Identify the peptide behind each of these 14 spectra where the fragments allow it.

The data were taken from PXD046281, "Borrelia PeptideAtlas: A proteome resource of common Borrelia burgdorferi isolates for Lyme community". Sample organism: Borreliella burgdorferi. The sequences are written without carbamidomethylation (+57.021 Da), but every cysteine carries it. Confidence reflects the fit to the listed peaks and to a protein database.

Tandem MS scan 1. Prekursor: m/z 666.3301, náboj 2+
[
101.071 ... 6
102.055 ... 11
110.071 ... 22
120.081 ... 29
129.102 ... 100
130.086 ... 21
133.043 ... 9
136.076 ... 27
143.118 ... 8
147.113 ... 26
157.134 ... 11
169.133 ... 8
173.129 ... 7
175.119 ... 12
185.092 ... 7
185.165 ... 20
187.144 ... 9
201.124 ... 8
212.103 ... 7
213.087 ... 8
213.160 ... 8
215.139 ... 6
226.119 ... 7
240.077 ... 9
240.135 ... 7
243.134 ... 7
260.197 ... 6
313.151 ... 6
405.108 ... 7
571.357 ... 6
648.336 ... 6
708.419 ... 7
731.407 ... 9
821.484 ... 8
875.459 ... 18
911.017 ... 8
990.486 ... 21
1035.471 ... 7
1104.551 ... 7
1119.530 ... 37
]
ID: not identified
Observed mass: 1330.646 Da

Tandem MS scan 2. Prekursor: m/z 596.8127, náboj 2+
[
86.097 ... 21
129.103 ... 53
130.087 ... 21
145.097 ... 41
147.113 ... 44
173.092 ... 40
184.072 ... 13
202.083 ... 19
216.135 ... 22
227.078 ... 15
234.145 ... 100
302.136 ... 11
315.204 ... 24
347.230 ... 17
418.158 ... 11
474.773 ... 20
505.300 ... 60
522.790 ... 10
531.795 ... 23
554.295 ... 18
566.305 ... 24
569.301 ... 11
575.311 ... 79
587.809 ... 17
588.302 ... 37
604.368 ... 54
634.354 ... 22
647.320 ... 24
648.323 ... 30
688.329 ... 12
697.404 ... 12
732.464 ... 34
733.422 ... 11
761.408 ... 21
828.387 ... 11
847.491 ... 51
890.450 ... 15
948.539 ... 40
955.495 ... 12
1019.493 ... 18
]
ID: [+42.0106]-SNTDKVGTISK selected as M+1 (70%); else [+42.0106]-SN[+0.9840]TDKVGTISK (20%)
A deamidated peptide is hard to tell from a heavier isotope of the unmodified one.
Observed mass: 1191.611 Da (M+1 peak)
Identified fragments, assuming the first:
y1 147.113
y2 234.145
y3 347.230
y5 505.300
y6 604.368
y7 732.464
y8 847.491
y9 948.539
y9²⁺ 474.773
y10²⁺ 531.795
y1-H2O 129.103
y1-NH3 130.087
y2-H2O 216.135
y10-H2O²⁺ 522.790
precursor-NH3²⁺ 587.809
immonium L/I 86.097
precursor-NH3²⁺ isotope 588.302

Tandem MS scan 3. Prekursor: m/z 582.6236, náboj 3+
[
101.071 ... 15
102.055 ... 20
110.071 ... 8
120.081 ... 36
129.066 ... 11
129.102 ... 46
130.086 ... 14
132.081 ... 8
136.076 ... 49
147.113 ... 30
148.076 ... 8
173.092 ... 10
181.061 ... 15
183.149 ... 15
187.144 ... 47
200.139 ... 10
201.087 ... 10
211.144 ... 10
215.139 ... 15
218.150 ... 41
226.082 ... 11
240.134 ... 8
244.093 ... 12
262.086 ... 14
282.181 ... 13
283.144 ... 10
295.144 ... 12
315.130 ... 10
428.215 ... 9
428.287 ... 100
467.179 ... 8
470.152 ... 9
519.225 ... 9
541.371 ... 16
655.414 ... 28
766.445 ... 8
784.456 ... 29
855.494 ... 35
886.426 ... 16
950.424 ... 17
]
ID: NM[+15.9949]KENEQAENLPIAK selected as M+1 (98%)
Calculated mass: 1743.8461 Da
Intensity explained: 65%
Bond coverage: 9 of 14
Observed mass: 1744.849 Da (M+1 peak)
Identified fragments:
y1 147.113
y2 218.150
y4 428.287
y5 541.371
y6 655.414
y7 784.456
y8 855.494
b2 262.086
b4 519.225
y1-H2O 129.102
y1-NH3 130.086
y2-H2O 200.139
y7-H2O 766.445
internal AE-CO 173.092
internal LP-CO 183.149
internal AE 201.087
internal LP 211.144
internal EN-H2O 226.082
internal EN 244.093
internal PIA 282.181
internal AEN 315.130
internal AENL 428.215
immonium Q 101.071
immonium E 102.055

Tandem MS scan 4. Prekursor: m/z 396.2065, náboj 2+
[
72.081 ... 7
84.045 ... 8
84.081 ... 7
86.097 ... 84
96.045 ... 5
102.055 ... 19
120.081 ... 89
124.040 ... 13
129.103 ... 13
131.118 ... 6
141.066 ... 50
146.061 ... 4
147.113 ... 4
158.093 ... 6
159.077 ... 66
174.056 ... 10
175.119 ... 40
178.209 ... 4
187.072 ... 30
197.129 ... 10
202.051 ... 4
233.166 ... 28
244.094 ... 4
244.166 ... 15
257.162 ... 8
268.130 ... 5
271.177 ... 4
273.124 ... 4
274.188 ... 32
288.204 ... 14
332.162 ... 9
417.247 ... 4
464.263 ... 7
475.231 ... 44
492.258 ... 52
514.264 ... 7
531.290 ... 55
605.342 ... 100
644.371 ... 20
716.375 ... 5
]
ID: TTPM[+15.9949]GIR (99%)
Calculated mass: 790.4007 Da
Intensity explained: 27%
Bond coverage: 3 of 6
Observed mass: 790.398 Da
Identified fragments:
y1 175.119
y2 288.204
y4 492.258
y1-NH3 158.093
y2-NH3 271.177
y4-NH3 475.231
immonium L/I 86.097

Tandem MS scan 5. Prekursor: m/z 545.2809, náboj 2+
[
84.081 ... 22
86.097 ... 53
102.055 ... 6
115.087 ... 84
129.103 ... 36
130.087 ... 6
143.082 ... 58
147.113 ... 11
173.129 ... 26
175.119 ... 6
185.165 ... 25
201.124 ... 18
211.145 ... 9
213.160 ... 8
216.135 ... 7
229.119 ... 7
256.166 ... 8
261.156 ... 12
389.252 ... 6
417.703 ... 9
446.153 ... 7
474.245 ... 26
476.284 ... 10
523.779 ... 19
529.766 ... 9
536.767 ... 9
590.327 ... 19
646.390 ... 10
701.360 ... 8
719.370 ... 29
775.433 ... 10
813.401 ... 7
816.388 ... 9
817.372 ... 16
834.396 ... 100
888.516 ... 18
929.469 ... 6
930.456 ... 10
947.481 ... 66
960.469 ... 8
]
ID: [+42.0106]-VLDENSKNK selected as M+1 (90%)
Calculated mass: 1087.5510 Da
Intensity explained: 61%
Bond coverage: 8 of 8
Observed mass: 1088.547 Da (M+1 peak)
Identified fragments:
y1 147.113
y2 261.156
y3 389.252
y4 476.284
y5 590.327
y6 719.370
y7 834.396
y7²⁺ 417.703
y8 947.481
y8²⁺ 474.245
y1-H2O 129.103
y1-NH3 130.087
y6-H2O 701.360
y7-H2O 816.388
y7-NH3 817.372
y8-H2O 929.469
y8-NH3 930.456
internal LD-CO 201.124
internal SK 216.135
internal LD 229.119
internal DENS 446.153
immonium K-NH3 84.081
immonium L/I 86.097
immonium E 102.055

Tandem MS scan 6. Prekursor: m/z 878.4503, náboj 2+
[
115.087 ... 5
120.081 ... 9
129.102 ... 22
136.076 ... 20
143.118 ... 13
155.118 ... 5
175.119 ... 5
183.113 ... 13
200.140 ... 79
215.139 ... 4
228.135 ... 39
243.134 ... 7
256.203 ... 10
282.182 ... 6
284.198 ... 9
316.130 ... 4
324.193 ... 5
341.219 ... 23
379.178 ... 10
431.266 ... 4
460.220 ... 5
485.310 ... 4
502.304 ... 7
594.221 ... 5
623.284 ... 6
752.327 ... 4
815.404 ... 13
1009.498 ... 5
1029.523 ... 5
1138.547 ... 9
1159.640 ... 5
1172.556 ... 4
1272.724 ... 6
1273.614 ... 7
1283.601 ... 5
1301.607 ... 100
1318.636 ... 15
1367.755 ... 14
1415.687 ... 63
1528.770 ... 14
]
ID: none found
Observed mass: 1754.886 Da

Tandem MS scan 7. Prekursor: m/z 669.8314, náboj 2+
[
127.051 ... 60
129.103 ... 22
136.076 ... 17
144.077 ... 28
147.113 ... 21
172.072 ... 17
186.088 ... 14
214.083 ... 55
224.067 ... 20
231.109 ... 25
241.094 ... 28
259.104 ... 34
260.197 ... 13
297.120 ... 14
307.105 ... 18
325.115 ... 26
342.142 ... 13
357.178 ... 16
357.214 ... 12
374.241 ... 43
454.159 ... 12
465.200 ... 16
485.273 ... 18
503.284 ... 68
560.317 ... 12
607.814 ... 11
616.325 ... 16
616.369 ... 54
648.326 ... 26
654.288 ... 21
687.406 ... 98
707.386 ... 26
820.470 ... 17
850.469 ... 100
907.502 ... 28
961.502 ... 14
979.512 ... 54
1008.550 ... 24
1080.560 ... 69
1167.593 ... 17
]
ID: none found
Observed mass: 1337.648 Da

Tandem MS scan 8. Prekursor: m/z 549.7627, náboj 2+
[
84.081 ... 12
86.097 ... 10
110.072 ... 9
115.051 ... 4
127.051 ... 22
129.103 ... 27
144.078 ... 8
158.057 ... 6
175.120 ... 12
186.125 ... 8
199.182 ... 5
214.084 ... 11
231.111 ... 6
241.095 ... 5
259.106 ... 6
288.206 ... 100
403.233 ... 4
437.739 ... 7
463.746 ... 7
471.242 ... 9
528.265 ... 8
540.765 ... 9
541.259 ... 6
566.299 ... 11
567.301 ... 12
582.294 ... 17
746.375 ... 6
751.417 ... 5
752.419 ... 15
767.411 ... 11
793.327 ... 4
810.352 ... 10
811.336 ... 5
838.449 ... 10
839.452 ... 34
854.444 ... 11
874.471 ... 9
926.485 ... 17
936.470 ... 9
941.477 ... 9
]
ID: [+42.0106]-DSHLN[+0.9840]NSIR (55%); else [+42.0106]-DSHLNN[+0.9840]SIR (40%)
The fragments leave the site open.
Observed mass: 1097.511 Da
Identified fragments, assuming the first:
y1 175.120
y2 288.206
y7 854.444
y8 941.477
y8²⁺ 471.242
b7 811.336
b7-H2O 793.327
precursor-H2O²⁺ 540.765
precursor-NH3²⁺ 541.259
immonium L/I 86.097
immonium H 110.072

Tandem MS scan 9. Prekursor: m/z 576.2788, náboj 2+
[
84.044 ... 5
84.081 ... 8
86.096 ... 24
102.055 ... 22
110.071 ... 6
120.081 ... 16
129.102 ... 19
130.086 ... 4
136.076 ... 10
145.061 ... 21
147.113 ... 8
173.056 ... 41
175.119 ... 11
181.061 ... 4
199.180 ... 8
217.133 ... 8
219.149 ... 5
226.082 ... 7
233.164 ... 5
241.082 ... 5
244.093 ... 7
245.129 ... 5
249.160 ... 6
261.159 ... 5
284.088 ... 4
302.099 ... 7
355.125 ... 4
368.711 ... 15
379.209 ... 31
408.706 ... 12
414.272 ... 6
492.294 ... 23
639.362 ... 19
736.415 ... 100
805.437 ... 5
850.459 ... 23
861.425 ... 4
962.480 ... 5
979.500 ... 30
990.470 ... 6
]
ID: [+42.0106]-EENPFLGFR selected as M+1 (90%)
Calculated mass: 1149.5455 Da
Intensity explained: 65%
Bond coverage: 7 of 8
Observed mass: 1150.543 Da (M+1 peak)
Identified fragments:
y1 175.119
y3 379.209
y4 492.294
y5 639.362
y6 736.415
y6²⁺ 368.711
y7 850.459
y8 979.500
y8-NH3 962.480
internal PF-CO 217.133
internal EN-H2O 226.082
internal FL-CO 233.164
internal EN 244.093
internal PF 245.129
internal FL 261.159
immonium E-H2O 84.044
immonium L/I 86.096
immonium E 102.055
immonium F 120.081

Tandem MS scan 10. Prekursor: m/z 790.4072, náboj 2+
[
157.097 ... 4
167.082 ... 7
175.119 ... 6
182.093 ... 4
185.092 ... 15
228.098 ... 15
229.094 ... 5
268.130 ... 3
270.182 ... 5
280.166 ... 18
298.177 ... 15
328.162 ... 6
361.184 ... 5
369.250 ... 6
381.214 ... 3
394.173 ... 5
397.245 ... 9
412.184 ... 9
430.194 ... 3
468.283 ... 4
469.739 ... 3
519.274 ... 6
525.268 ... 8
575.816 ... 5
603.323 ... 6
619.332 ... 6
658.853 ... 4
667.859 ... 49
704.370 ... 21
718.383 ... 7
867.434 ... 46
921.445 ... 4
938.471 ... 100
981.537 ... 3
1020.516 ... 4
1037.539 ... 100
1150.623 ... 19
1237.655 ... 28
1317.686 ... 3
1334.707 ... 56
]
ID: [+42.0106]-TTPSIVAYTNKGER selected as M+1 (90%)
Calculated mass: 1577.8049 Da
Intensity explained: 88%
Bond coverage: 11 of 13
Observed mass: 1578.800 Da (M+1 peak)
Identified fragments:
y1 175.119
y3 361.184
y5 603.323
y6 704.370
y7 867.434
y8 938.471
y8²⁺ 469.739
y9 1037.539
y9²⁺ 519.274
y10 1150.623
y10²⁺ 575.816
y11 1237.655
y11²⁺ 619.332
y12 1334.707
y12²⁺ 667.859
y13²⁺ 718.383
y8-NH3 921.445
y9-NH3 1020.516
y12-NH3 1317.686
y12-H2O²⁺ 658.853
internal PS-CO 157.097
internal PS-H2O 167.082
internal PS 185.092
internal PSI-H2O 280.166
internal PSI 298.177
internal PSIV 397.245
internal PSIVA 468.283

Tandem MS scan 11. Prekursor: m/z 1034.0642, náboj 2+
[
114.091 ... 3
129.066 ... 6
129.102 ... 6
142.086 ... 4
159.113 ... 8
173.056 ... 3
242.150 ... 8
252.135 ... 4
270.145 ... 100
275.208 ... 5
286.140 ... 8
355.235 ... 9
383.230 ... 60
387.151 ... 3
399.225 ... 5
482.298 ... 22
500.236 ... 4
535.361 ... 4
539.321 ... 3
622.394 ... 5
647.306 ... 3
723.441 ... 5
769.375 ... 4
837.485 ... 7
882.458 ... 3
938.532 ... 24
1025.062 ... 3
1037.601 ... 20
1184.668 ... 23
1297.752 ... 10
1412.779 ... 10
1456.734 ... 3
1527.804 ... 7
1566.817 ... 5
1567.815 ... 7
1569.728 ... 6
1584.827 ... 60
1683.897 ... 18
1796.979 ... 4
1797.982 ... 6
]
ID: unknown
Observed mass: 2066.114 Da

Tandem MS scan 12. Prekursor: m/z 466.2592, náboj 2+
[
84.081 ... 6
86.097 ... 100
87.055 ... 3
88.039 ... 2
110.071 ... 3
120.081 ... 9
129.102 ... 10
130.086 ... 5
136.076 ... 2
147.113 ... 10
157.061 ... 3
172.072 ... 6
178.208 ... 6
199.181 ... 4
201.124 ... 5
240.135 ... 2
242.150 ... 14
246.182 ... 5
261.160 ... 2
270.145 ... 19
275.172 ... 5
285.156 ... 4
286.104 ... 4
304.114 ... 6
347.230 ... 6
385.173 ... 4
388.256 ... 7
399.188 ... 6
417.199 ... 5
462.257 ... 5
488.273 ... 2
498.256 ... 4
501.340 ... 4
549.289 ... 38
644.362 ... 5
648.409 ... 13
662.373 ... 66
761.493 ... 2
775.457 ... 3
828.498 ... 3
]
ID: [+42.0106]-NLISDTVK (99%)
Calculated mass: 930.5022 Da
Intensity explained: 78%
Bond coverage: 7 of 7
Observed mass: 930.504 Da
Identified fragments:
y1 147.113
y2 246.182
y3 347.230
y4 462.257
y5 549.289
y6 662.373
y7 775.457
b1 157.061
b2 270.145
y1-H2O 129.102
y1-NH3 130.086
y6-H2O 644.362
a2 242.150
internal IS 201.124
internal SDT-H2O 286.104
internal SDT 304.114
internal ISDT 417.199
immonium K-NH3 84.081
immonium L/I 86.097
immonium N 87.055
immonium D 88.039

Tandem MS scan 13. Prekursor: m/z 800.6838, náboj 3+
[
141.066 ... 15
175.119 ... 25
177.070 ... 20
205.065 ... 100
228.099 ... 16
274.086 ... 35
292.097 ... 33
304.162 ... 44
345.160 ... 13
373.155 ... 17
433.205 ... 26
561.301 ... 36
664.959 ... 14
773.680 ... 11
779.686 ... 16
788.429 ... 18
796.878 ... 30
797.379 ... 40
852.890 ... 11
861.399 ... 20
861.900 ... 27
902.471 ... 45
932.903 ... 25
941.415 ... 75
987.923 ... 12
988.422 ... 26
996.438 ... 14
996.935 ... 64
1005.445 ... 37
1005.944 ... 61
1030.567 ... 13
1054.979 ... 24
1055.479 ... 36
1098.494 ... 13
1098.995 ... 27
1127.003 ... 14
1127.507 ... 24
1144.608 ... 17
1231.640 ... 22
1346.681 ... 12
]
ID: M[+15.9949]GSVQCESCNSNKNNIKEER (99%)
Calculated mass: 2399.0264 Da
Intensity explained: 91%
Bond coverage: 16 of 19
Observed mass: 2399.030 Da
Identified fragments:
y1 175.119
y2 304.162
y3 433.205
y4 561.301
y6 788.429
y7 902.471
y8 1030.567
y9 1144.608
y10 1231.640
y13²⁺ 796.878
y14²⁺ 861.399
y15²⁺ 941.415
y16²⁺ 1005.445
y17²⁺ 1054.979
y18²⁺ 1098.494
y19²⁺ 1127.003
b2 205.065
b3 292.097
y14-NH3²⁺ 852.890
y15-NH3²⁺ 932.903
y16-H2O²⁺ 996.438
y16-NH3²⁺ 996.935
b2-CH4SO 141.066
b3-CH4SO 228.099
b3-H2O 274.086
b4-H2O 373.155
a2 177.070
y13²⁺ isotope 797.379
y14²⁺ isotope 861.900
y16²⁺ isotope 1005.944
y17²⁺ isotope 1055.479
y18²⁺ isotope 1098.995
y19²⁺ isotope 1127.507

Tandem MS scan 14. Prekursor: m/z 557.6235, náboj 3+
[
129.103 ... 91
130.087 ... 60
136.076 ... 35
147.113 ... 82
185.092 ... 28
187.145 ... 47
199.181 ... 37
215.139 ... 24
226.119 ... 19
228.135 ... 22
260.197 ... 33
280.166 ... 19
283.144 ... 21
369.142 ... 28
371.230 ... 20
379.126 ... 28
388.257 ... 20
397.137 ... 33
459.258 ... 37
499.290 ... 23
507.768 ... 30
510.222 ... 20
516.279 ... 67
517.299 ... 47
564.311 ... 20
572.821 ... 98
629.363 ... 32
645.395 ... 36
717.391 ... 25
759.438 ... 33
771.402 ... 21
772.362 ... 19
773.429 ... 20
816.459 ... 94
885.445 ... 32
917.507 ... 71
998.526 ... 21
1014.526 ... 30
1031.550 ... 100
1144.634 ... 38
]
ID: no reliable match
Observed mass: 1669.849 Da